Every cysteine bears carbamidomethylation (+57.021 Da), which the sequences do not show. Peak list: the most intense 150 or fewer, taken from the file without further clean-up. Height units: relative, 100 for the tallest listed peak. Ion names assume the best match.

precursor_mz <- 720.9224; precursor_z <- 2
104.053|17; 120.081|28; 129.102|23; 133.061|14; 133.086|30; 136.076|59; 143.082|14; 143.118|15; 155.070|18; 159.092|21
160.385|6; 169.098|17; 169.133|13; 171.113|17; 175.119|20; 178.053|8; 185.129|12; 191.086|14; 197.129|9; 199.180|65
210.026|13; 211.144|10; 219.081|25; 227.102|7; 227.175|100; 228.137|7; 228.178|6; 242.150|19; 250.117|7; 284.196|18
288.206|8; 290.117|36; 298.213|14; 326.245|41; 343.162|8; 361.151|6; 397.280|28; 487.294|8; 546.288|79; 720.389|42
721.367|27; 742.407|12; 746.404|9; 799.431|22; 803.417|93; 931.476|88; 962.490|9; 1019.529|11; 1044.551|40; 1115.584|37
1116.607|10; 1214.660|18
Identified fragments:
175.119 → y1 +R
288.206 → y2 +L
487.294 → y4 +AQ
746.404 → y6 +MQ
803.417 → y7 +G
931.476 → y8 +Q
1044.551 → y9 +L
1115.584 → y10 +A
1214.660 → y11 +V
227.175 → b2 +LL
326.245 → b3 +V
397.280 → b4 +A
199.180 → a2
143.118 → int(VA-CO)
171.113 → int(VA)
185.129 → int(AL)
242.150 → int(LQ)
284.196 → int(LVA)
104.053 → imm M
228.178 → b2 isotope
Top candidate: LLVALQGMQAQLR (prob. 0.99)
Modified residues: none; Molecular formula: C63H113N19O17S; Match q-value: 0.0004; Observed mass: 1439.830 Da; Order not fixed by the main ion series: M8-Q9, A10-Q11

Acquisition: Digestion of the proteins employed trypsin. The peptides were measured on Orbitrap Fusion. Multiply charged fragments may be listed at their singly charged m/z, since the data were charge-deconvoluted.